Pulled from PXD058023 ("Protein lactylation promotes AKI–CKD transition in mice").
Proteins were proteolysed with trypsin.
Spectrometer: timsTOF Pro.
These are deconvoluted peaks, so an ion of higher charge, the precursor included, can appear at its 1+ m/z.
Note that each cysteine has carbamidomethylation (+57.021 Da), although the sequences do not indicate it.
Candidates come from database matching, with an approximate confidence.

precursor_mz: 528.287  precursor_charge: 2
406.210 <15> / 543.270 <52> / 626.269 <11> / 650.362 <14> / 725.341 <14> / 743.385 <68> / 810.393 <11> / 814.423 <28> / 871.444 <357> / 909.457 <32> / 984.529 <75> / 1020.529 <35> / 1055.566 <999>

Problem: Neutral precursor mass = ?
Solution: Take the m/z, subtract 1.00728, multiply what remains by 2, and you get 1054.559 Da.

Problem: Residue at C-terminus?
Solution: Residue: lysine (K).

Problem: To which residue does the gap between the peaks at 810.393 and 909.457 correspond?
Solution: The match is valine (V): gap 99.064, residue mass 99.068.

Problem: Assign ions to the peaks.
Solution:
- y3 +CVK, 406.210
- y4 +H, 543.270
- y5 +K(lac), 743.385
- y6 +A, 814.423
- y7 +G, 871.444
- y8 +L, 984.529
- b6, 650.362
- b7 +C, 810.393
- b8 +V, 909.457
- precursor, 1055.566

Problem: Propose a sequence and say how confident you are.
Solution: ALGAK(lac)HCVK, probability 0.90

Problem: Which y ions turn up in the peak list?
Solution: y3, y4, y5, y6, y7 and y8.